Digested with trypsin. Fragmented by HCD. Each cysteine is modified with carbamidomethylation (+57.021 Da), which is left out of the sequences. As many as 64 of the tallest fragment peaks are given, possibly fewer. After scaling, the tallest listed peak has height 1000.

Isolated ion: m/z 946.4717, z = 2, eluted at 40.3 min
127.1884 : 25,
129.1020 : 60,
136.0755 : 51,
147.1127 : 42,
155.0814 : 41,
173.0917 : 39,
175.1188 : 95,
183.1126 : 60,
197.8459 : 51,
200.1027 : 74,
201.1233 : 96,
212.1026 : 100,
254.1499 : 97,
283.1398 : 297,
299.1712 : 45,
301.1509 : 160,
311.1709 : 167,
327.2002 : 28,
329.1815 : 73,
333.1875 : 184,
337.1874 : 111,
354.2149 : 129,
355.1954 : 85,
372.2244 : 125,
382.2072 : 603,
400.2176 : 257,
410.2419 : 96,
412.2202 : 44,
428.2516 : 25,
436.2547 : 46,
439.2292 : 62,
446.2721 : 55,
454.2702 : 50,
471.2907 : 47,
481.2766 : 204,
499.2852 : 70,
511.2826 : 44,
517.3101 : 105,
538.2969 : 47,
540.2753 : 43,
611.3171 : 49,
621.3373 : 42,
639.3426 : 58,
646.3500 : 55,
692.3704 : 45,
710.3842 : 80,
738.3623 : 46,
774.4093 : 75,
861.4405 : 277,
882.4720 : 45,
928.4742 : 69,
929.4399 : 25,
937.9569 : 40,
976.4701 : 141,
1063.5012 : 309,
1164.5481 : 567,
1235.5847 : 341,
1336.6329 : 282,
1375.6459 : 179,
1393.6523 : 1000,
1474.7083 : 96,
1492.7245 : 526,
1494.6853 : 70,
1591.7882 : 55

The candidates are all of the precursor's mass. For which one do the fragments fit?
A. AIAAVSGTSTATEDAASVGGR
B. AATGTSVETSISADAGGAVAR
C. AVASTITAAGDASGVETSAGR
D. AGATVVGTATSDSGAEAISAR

Answer: D
Matched b and y ions by option: 2 for A, 3 for B, 2 for C and 19 for D.

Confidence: high, 99%
Fragment assignments:
y1: 175.1188
y3: 333.1875
y4: 446.2721
y5: 517.3101
y6: 646.3500
y8: 774.4093
y9: 861.4405
y10: 976.4701
y11: 1063.5012
y12: 1164.5481
y13: 1235.5847
y14: 1336.6329
y15: 1393.6523
y16: 1492.7245
y17: 1591.7882
b3: 200.1027
b4: 301.1509
b5: 400.2176
b6: 499.2852
y16-H2O: 1474.7083
b4-H2O: 283.1398
b5-H2O: 382.2072
b6-H2O: 481.2766
b7-H2O: 538.2969
b8-H2O: 639.3426
b9-H2O: 710.3842
a5: 372.2244
a6: 471.2907
precursor-NH3++: 937.9569
int(AT-H2O): 155.0814
int(AT): 173.0917
int(TV-H2O): 183.1126
int(TV): 201.1233
int(GATV): 329.1815